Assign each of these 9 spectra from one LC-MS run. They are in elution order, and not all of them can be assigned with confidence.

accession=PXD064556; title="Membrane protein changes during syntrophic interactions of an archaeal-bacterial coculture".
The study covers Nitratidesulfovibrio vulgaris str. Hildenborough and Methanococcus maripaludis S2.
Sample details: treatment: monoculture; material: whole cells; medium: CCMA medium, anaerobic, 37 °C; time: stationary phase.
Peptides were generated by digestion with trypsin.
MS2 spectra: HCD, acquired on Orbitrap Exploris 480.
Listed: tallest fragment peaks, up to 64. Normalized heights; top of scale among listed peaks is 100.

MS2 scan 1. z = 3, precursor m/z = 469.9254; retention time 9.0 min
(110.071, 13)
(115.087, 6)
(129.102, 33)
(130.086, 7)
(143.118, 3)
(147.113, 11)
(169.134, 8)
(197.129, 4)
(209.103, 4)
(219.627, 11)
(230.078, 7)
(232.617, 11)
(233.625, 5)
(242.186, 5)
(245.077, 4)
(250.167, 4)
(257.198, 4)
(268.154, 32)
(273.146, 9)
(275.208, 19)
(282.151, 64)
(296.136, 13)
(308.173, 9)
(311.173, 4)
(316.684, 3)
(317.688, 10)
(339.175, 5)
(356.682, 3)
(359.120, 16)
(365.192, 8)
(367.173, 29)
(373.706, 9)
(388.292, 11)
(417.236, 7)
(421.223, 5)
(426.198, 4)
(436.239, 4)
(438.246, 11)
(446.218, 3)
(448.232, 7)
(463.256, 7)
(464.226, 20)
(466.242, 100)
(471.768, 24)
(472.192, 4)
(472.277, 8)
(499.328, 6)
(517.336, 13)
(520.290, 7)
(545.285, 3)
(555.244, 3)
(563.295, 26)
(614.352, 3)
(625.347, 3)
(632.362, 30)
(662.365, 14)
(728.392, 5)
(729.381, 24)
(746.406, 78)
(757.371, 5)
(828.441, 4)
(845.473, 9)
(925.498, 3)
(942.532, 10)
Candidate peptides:
- TGHAVPVNDEIKK | 99%
Annotation: {"466.242": "b5", "746.406": "y6", "282.151": "b6 2+", "129.102": "y1-H2O", "632.362": "y5", "367.173": "b4", "563.295": "b6", "471.768": "y8 2+", "729.381": "y6-NH3", "275.208": "y2", "359.120": "internal-NDE", "662.365": "b7", "296.136": "b3", "517.336": "y4", "110.071": "Imm-H", "438.246": "a5", "147.113": "y1", "388.292": "y3", "942.532": "y8", "845.473": "y7", "273.146": "b6-H2O 2+", "308.173": "y5-NH3 2+", "373.706": "y6 2+", "169.134": "internal-VP-CO", "365.192": "y6-NH3 2+", "463.256": "y8-NH3 2+", "130.086": "y1-NH3", "448.232": "b5-H2O", "417.236": "y11 3+", "230.078": "internal-ND", "499.328": "y4-H2O", "233.625": "b5 2+", "728.392": "y6-H2O", "242.186": "internal-IK", "245.077": "internal-DE", "197.129": "internal-VP", "257.198": "y2-H2O", "250.167": "y4-H2O 2+", "209.103": "internal-HA", "436.239": "y12 3+", "311.173": "internal-PVN", "426.198": "internal-PVND", "828.441": "y7-NH3", "614.352": "y5-H2O", "316.684": "y5 2+", "446.218": "b9 2+", "545.285": "b6-H2O", "555.244": "internal-PVNDE", "925.498": "y8-NH3", "625.347": "y11 2+"}

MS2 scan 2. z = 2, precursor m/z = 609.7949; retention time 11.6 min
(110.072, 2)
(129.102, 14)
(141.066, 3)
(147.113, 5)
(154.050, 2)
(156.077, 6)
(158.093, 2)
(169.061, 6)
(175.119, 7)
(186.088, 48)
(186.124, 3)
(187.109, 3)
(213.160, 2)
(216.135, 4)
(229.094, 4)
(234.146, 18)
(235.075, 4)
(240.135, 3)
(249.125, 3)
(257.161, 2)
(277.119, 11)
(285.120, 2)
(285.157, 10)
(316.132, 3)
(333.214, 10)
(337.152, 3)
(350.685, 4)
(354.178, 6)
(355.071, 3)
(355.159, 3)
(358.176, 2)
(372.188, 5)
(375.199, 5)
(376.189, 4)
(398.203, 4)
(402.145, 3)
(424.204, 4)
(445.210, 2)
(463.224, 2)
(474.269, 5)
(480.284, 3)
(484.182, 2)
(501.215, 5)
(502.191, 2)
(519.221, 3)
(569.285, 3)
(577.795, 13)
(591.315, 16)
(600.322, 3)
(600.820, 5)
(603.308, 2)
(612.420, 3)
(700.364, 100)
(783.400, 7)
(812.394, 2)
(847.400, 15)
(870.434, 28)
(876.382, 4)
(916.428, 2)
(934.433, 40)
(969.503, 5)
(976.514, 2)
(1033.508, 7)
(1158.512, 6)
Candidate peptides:
- ANVSM[+15.9949]PEVAER | 99%
Annotation: {"700.364": "y6", "186.088": "b2", "934.433": "y8", "870.434": "y8-CH4SO", "847.400": "y7", "577.795": "prec-CH4SO 2+", "285.157": "b3", "783.400": "y7-CH4SO", "1033.508": "y9", "175.119": "y1", "169.061": "b2-NH3", "354.178": "b4-H2O", "969.503": "y9-CH4SO", "375.199": "y3", "474.269": "y4", "372.188": "b4", "501.215": "b5-H2O", "350.685": "y6 2+", "424.204": "y7 2+", "235.075": "internal-SM[+15.9949]", "519.221": "b5", "187.109": "internal-VS", "355.159": "b4-NH3", "257.161": "a3", "358.176": "y3-NH3", "158.093": "a2", "603.308": "y5", "502.191": "b5-NH3", "916.428": "y8-H2O"}

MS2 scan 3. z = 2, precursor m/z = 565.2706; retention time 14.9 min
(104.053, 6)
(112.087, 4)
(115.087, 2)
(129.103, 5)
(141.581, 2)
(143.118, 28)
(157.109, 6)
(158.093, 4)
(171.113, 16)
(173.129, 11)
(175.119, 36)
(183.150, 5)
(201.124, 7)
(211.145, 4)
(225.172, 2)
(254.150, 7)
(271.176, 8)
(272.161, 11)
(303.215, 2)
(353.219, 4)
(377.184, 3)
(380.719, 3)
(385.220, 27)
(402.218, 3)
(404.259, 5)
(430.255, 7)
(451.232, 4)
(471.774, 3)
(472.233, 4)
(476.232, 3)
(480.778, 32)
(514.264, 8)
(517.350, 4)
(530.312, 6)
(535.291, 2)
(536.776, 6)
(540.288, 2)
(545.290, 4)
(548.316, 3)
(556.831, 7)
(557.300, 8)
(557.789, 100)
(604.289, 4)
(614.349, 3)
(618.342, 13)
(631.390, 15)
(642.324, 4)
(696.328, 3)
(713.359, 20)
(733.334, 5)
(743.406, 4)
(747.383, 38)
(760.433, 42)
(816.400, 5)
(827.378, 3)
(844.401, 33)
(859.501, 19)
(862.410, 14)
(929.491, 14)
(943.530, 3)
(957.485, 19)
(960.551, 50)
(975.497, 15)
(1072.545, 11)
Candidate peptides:
- ADPLEGAPM[+15.9949]GR | 90%
Annotation: {"175.119": "y1", "104.053": "Imm-M", "157.109": "y1-H2O", "733.334": "y7", "112.087": "Imm-R-NH3", "604.289": "y6", "158.093": "y1-NH3", "472.233": "y9 2+", "476.232": "y4", "540.288": "y6-CH4SO"}
Further peaks fit a co-eluting peptide: AVTVENLTKR/2 at m/z 565.83, with b2 171.113, b3 272.161, y2 303.215, y4 517.350, y5 631.390, y6 760.433, y7 859.501, y8 960.551

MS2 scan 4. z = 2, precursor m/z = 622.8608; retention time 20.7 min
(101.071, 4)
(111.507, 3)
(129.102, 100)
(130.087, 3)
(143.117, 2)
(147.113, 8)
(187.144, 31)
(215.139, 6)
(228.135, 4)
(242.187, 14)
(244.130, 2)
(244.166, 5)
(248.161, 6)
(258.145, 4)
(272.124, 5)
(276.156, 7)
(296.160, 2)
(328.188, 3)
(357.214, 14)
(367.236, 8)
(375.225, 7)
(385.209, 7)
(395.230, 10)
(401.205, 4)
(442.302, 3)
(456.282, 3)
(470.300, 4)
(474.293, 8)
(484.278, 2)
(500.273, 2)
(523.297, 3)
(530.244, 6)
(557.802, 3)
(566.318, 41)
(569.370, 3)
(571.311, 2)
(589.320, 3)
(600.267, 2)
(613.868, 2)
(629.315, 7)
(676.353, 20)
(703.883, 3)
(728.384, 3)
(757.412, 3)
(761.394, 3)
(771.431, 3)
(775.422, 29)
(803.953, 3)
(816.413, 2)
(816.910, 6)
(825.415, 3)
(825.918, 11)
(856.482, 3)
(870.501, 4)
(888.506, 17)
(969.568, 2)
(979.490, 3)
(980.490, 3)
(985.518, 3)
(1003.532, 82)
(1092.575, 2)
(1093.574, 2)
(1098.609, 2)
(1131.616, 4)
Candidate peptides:
- IKDIVSDVVEK | 99%
Annotation: {"129.102": "y1-H2O", "1003.532": "y9", "566.318": "y10 2+", "775.422": "y7", "676.353": "y6", "888.506": "y8", "357.214": "b3", "242.187": "b2", "147.113": "y1", "474.293": "y4", "375.225": "y3", "276.156": "y2", "258.145": "y2-H2O", "470.300": "b4", "401.205": "internal-VSDV", "870.501": "b8", "130.087": "y1-NH3", "589.320": "y5", "328.188": "internal-DIV", "442.302": "a4", "557.802": "y10-NH3 2+", "456.282": "y4-H2O", "771.431": "b7", "757.412": "y7-H2O", "569.370": "b5", "985.518": "y9-H2O", "244.130": "internal-KD", "969.568": "b9", "571.311": "y5-H2O", "1098.609": "b10"}

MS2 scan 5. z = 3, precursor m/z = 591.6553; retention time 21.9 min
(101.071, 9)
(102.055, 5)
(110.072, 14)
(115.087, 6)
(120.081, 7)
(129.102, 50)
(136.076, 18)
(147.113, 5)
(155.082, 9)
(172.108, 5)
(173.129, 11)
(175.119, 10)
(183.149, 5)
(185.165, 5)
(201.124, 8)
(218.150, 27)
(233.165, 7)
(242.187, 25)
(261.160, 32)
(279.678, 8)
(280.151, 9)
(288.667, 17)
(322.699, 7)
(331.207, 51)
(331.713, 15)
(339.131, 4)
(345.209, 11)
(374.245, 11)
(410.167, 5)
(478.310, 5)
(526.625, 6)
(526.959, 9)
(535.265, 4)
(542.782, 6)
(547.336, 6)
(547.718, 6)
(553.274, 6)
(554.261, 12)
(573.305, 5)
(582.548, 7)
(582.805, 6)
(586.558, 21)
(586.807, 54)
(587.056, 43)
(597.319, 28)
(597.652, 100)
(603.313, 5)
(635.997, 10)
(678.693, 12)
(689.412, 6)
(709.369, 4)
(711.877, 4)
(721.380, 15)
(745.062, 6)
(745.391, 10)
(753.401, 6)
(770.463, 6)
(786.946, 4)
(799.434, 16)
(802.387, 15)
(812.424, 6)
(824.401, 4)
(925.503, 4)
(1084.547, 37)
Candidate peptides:
- HKVNPIPGMPVNIDNK | 90%
Annotation: {"129.102": "y1-H2O", "1084.547": "y10", "261.160": "y2", "288.667": "b5 2+", "799.434": "y7", "110.072": "Imm-H", "345.209": "b6 2+", "745.391": "y14-H2O 2+", "280.151": "b5-NH3 2+", "542.782": "y10 2+", "689.412": "b6", "603.313": "y5", "147.113": "y1"}

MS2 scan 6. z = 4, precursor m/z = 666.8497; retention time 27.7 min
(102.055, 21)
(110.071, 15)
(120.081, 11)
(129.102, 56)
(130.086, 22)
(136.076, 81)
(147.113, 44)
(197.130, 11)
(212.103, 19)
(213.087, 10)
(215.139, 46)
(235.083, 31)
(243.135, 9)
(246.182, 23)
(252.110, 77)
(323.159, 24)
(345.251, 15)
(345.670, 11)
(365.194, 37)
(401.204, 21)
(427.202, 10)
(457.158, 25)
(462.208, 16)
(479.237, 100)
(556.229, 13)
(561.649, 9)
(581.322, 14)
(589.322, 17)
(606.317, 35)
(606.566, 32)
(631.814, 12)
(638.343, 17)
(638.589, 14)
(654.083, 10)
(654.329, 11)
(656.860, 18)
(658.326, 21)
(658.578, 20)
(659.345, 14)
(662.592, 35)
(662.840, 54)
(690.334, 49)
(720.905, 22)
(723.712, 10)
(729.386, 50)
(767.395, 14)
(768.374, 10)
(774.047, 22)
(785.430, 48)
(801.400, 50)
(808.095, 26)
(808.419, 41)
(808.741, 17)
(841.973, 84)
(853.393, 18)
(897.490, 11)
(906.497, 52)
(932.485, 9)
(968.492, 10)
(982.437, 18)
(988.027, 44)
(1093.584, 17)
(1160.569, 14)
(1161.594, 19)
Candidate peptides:
- NHLNPNYELEKLREIPDEDVVK | 99%
Annotation: {"479.237": "b4", "841.973": "y14 2+", "136.076": "Imm-Y", "252.110": "b2", "129.102": "y1-H2O", "662.840": "prec-NH3 4+ isotope", "906.497": "y15 2+", "801.400": "y7", "729.386": "y18 3+", "690.334": "b6", "785.430": "y13 2+", "215.139": "internal-EL-CO", "147.113": "y1", "988.027": "y16 2+", "365.194": "b3", "662.592": "prec-NH3 4+", "235.083": "b2-NH3", "457.158": "internal-PDED", "246.182": "y2", "774.047": "b19 3+", "720.905": "y12 2+", "130.086": "y1-NH3", "102.055": "Imm-E", "401.204": "y7 2+", "212.103": "internal-NP", "656.860": "y11 2+", "982.437": "b8", "853.393": "b7", "589.322": "y5", "462.208": "b4-NH3", "345.251": "y3", "110.071": "Imm-H", "1160.569": "b19 2+", "767.395": "y19 3+", "556.229": "internal-PDEDV", "897.490": "y15-H2O 2+", "345.670": "b6 2+", "213.087": "internal-PD", "427.202": "b7 2+", "243.135": "internal-EL", "561.649": "y14 3+", "932.485": "b15 2+"}

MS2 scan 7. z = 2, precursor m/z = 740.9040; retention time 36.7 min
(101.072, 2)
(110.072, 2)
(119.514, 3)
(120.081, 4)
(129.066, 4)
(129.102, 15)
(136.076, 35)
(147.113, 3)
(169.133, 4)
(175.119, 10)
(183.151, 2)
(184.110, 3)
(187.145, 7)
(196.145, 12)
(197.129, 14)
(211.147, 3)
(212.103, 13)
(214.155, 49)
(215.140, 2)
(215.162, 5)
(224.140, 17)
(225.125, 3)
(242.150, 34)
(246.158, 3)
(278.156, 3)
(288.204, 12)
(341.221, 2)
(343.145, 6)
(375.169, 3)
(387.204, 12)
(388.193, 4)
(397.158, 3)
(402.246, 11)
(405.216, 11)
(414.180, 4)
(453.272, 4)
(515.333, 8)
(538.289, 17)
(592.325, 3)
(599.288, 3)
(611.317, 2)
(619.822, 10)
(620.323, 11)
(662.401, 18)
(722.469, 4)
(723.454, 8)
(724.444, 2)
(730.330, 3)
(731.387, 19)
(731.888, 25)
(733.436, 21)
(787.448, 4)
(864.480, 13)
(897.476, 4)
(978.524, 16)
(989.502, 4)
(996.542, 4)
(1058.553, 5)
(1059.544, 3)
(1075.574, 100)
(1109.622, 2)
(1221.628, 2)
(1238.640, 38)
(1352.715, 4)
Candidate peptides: no reliable match
A peptide near this m/z would explain some peaks: QIYPNMAFLGVAR/2 at m/z 740.40, with y1 175.119, b2 242.150, y2 246.158, y4 402.246, b3 405.216, y5 515.333, y6 662.401, y7 733.436, y8 864.480, y9 978.524, y10 1075.574, y11 1238.640

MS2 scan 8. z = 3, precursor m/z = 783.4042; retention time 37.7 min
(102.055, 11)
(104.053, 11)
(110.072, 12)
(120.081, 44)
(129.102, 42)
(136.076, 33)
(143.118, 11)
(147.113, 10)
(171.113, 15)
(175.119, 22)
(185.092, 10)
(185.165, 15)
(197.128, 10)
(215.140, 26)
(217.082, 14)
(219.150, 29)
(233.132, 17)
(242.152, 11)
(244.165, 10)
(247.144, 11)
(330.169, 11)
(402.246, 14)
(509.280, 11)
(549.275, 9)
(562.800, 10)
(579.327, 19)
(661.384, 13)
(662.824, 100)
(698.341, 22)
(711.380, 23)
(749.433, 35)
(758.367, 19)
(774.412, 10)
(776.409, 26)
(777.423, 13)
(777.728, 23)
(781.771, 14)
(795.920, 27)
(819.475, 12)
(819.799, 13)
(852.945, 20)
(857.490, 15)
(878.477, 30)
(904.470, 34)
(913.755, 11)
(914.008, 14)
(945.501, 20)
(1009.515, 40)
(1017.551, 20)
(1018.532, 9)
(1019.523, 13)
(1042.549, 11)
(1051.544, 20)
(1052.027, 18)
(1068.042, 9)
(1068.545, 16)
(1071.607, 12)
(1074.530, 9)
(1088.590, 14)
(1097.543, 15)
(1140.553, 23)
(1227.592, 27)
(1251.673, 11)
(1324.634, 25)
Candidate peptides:
- TDLEGKNPLEYALQDMKGIGR | 99%
Annotation: {"904.470": "y8", "136.076": "Imm-Y", "795.920": "y14 2+", "776.409": "y7", "711.380": "y19 3+", "777.728": "prec-NH3 3+", "175.119": "y1", "945.501": "y17 2+", "1017.551": "y9", "852.945": "y15 2+", "758.367": "b7", "1097.543": "b10", "217.082": "b2", "402.246": "y4", "1088.590": "y10", "661.384": "y6", "509.280": "y9 2+", "102.055": "Imm-E", "330.169": "b3", "104.053": "Imm-M", "549.275": "b10 2+"}

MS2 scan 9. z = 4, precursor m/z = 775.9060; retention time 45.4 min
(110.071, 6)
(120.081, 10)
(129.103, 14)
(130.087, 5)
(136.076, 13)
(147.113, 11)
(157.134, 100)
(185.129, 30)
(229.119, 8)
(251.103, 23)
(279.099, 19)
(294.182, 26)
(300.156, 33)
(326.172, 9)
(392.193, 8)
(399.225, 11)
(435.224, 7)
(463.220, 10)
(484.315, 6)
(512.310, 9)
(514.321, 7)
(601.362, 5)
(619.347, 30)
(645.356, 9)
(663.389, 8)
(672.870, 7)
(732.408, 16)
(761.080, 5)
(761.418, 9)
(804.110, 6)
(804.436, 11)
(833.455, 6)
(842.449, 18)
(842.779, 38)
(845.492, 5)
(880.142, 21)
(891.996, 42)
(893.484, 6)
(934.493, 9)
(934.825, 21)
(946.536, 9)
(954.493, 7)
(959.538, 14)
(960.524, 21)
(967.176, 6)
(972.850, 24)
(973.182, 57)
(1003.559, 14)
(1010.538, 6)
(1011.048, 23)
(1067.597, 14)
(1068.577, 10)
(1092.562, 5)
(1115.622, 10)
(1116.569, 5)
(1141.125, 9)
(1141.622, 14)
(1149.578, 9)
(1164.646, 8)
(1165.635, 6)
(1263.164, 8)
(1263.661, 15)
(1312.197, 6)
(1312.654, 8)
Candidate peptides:
- AIDYLDEFLTHPLVEGRLDNAVPVEFK | 99%
Annotation: {"157.134": "a2", "891.996": "y16 2+", "842.779": "y22 3+ isotope", "300.156": "b3", "185.129": "b2", "619.347": "y5", "294.182": "y2", "1011.048": "y18 2+", "251.103": "internal-DY-CO", "880.142": "y23 3+", "960.524": "y17 2+", "934.825": "y24 3+ isotope", "279.099": "internal-DY", "842.449": "y22 3+", "1263.661": "y22 2+ isotope", "1141.622": "y20 2+ isotope", "129.103": "y1-H2O", "1067.597": "y19 2+", "136.076": "Imm-Y", "147.113": "y1", "399.225": "internal-LVEG", "120.081": "Imm-F", "463.220": "b4", "1141.125": "y20 2+", "761.418": "y20 3+ isotope", "934.493": "y24 3+", "326.172": "internal-PVE", "1263.164": "y22 2+", "229.119": "internal-ID", "672.870": "y12 2+", "435.224": "a4", "110.071": "Imm-H", "1010.538": "y26 3+", "804.110": "y21 3+", "761.080": "y20 3+", "130.087": "y1-NH3"}
Further peaks fit a co-eluting peptide: ATAGPPLGPAIGPLGVNIMQVVQK/3 at m/z 776.78, with y6 732.408, b10 833.455, y7 845.492, b11 946.536, y8 959.538, b12 1003.559, y10 1115.622